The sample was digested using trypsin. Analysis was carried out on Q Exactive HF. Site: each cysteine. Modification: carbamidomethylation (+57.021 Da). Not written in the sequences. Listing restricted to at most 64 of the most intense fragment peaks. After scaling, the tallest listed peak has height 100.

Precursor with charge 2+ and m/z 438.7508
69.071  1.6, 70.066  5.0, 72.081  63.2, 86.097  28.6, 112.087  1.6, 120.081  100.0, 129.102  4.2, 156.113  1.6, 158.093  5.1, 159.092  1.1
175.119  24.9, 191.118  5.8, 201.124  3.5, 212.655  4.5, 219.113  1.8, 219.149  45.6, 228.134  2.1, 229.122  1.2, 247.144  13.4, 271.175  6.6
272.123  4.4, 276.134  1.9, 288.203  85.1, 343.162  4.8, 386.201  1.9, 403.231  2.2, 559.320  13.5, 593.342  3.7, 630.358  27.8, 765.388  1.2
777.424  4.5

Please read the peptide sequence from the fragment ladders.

At charge 2+, a precursor m/z of 438.7508 gives a neutral mass of 875.487 Da.

y series read C-terminus first; origin at water plus a proton (19.018):
y1 175.119: +156.101 = R
y2 288.203: +113.084 = L/I
y3 403.231: +115.028 = D
y(n) 559.320: +156.089 = maybe R, or G + V; order not shown
y(n) 630.358: +71.038 = A
y(n) 777.424: +147.066 = F
What remains between the final y ion and the whole peptide (MH+)? 99.07 = V

From these steps alone: VFA[gap 156.089]DLR. Read L as L or I.

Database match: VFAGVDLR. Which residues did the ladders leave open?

156.089 Da is GV, whose residues add up to 156.090.
The peptide's calculated mass is 875.487 Da.

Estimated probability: 99%
Interpreted peaks:
  175.119 y1
  288.203 y2
  403.231 y3
  559.320 y5
  630.358 y6
  777.424 y7
  247.144 b2
  158.093 y1-NH3
  271.175 y2-NH3
  386.201 y3-NH3
  219.149 a2
  191.118 int(FA-CO)
  219.113 int(FA)
  228.134 int(AGV)
  272.123 int(GVD)
  276.134 int(FAG)
  343.162 int(AGVD)
  72.081 imm. V
  86.097 imm. L/I
  112.087 imm. R-NH3
  120.081 imm. F